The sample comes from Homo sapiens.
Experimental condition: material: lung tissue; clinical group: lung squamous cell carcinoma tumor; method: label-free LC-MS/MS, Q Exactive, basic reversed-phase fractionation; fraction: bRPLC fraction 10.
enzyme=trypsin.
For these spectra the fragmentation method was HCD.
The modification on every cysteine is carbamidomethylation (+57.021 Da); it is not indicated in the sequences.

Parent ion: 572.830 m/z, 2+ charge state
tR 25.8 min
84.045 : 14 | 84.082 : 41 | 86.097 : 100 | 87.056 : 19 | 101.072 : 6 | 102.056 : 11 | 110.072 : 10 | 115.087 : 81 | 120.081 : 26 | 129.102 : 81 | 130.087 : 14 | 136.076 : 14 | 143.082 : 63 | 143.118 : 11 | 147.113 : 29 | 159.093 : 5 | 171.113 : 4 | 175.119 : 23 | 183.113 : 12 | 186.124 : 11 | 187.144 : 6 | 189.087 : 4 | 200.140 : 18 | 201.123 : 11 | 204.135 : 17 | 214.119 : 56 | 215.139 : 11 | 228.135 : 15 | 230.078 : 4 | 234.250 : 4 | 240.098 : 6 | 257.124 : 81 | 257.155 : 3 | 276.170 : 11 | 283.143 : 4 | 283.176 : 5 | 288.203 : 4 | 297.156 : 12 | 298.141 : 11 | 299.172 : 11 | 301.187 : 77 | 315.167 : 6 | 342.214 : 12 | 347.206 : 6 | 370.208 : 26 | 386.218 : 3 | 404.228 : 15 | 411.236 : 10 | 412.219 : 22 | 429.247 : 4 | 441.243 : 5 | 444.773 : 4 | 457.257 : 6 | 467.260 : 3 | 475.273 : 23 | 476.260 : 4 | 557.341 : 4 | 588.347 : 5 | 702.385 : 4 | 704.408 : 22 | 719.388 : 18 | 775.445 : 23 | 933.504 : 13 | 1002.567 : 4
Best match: [Carbamyl]-VNLAFKQPGK
P(correct): 99%
Chemical formula: C52H85N15O14; Monoisotopic mass: 1143.6400 Da; Intensity explained: 74%; Source protein: Vacuolar protein sorting-associated protein 26A (VPS26A, O75436); Protein positions: 52-61; Organism: Homo sapiens
Peak assignments: {"86.10": "L/I immonium", "115.09": "a1", "257.12": "b2", "129.10": "y1-H2O", "301.19": "y3", "143.08": "b1", "84.08": "K-NH3 immonium", "147.11": "y1", "370.21": "b3", "120.08": "F immonium", "775.45": "y7", "704.41": "y6", "412.22": "y4-NH3", "87.06": "N immonium", "200.14": "int NL-CO", "204.14": "y2", "228.14": "int NL", "404.23": "int FKQ", "84.05": "Q-NH3 immonium", "130.09": "y1-NH3", "342.21": "a3", "276.17": "int FK", "186.12": "y2-H2O", "299.17": "int NLA", "411.24": "y4-H2O", "101.07": "Q immonium", "240.10": "b2-NH3", "347.21": "int AFK", "283.18": "y3-H2O", "441.24": "b4", "557.34": "y5", "444.77": "y8++", "1002.57": "y9", "429.25": "y4"}